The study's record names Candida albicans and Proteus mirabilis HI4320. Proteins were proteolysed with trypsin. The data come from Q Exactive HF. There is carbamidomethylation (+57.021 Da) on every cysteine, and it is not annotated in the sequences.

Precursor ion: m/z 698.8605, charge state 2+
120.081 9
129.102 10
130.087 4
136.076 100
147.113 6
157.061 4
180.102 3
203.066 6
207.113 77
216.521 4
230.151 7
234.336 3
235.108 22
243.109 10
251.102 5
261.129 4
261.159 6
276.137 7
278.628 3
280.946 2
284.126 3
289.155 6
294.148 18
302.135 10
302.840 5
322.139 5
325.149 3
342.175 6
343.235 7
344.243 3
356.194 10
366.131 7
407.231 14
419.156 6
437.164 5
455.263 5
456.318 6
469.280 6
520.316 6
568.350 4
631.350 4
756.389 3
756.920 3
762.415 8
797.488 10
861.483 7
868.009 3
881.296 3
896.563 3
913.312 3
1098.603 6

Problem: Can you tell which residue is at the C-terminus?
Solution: That is lysine (K).

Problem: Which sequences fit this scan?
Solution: AYSDVVNQLLM[Oxidation]K [very strong]

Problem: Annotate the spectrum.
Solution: y_1+ 147.113, y_2+ 294.148, y_3+ 407.231, y_4+ 520.316, y_6+ 762.415, y_7+ 861.483, b_2+ 235.108, b_3+ 322.139, b_4+ 437.164, y_1-H2O+ 129.102, y_1-NH3+ 130.087, y_2-CH4SO+ 230.151, y_2-H2O+ 276.137, y_3-CH4SO+ 343.235, y_4-CH4SO+ 456.318, y_5-NH3+ 631.350, y_7-CH4SO+ 797.488, b_4-H2O+ 419.156, a_2+ 207.113, internal-SD 203.066, internal-NQ 243.109, internal-YS 251.102, internal-LM[Oxidation] 261.129, internal-SDV-H2O 284.126, internal-SDV 302.135, internal-VNQ 342.175, internal-NQL 356.194, internal-YSD 366.131, internal-VNQL 455.263, immonium Y 136.076

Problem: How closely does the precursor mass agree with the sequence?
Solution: Error in ppm: -0.3 (calculated m/z 698.8607).

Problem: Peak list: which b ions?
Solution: b2, b3 and b4.

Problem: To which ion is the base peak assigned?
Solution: The ion observed at m/z 136.076 is immonium Y. It represents the immonium ion of tyrosine.

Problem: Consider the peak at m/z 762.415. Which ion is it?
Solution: The signal at m/z 762.415 corresponds to y_6+, namely the last 6 residues (NQLLMK), charge 1+.